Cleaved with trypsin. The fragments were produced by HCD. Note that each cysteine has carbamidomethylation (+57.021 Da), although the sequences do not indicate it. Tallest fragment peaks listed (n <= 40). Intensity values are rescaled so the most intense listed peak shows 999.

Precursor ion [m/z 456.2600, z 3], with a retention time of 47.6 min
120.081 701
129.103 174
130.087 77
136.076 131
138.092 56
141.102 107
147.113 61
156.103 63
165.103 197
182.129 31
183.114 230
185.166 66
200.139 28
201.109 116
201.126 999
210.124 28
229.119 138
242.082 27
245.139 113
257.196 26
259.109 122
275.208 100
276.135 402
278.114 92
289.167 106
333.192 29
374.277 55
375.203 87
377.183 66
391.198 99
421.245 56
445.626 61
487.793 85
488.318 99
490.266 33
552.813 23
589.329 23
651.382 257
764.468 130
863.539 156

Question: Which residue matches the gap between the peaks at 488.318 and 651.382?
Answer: It works out to 163.064, which fits tyrosine (Y) (residue mass 163.063).

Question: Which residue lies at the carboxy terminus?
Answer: Lysine (K)

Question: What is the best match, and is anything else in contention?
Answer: DLFQVIYNVKK
Certainty: very likely

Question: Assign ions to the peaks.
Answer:
a2 201.13
Imm-F 120.08
internal FQ 276.14
y5 651.38
y1-H2O 129.10
y7 863.54
b2 229.12
Imm-Y 136.08
y6 764.47
y2 275.21
y4 488.32
internal IYN 391.20
internal YN 278.11
internal FQV 375.20
y8-NH3²⁺ 487.79
y1-NH3 130.09
internal YNV 377.18
y1 147.11
y3 374.28
internal VIYN 490.27
y2-H2O 257.20